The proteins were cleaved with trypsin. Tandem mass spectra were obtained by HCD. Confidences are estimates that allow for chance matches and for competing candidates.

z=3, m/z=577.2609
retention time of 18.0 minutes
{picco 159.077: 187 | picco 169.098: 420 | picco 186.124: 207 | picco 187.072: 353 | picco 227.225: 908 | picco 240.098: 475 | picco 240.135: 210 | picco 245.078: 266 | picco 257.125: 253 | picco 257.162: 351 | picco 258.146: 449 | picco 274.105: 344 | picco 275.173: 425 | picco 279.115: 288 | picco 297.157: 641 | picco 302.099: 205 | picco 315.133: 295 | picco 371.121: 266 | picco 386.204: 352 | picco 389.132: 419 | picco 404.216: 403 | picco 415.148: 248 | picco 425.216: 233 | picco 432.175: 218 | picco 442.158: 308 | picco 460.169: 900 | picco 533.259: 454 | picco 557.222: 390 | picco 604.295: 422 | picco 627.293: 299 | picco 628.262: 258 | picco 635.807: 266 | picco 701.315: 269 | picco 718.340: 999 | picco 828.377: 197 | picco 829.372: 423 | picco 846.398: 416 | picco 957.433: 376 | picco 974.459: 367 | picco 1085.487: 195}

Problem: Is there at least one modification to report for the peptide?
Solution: No, nothing to report.

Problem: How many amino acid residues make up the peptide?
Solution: 16 residues.

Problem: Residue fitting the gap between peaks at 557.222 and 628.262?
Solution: gap=71.040; residue=alanine (A); residue mass=71.037

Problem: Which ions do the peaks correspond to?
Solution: 275.173: y2 +QK, 404.216: y3 +E, 533.259: y4 +E, 604.295: y5 +A, 718.340: y6 +N, 846.398: y7 +Q, 974.459: y8 +Q, 635.807: y11 2+ +PAQ, 274.105: b3 +SGE, 389.132: b4 +D, 460.169: b5 +A, 557.222: b6 +P, 628.262: b7 +A, 257.162: y2-H2O, 258.146: y2-NH3, 386.204: y3-H2O, 701.315: y6-NH3, 829.372: y7-NH3, 957.433: y8-NH3, 1085.487: y9-NH3, 627.293: y11-NH3 2+, 371.121: b4-H2O, 442.158: b5-H2O, 432.175: a5, 159.077: internal-GE-CO, 169.098: internal-AP, 187.072: internal-GE, 240.135: internal-APA, 245.078: internal-ED, 257.125: internal-QQ, 297.157: internal-PAQ, 302.099: internal-GED, 315.133: internal-NAE, 425.216: internal-PAQQ

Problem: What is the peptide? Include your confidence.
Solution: SGEDAPAQQQNAEEQK, almost certain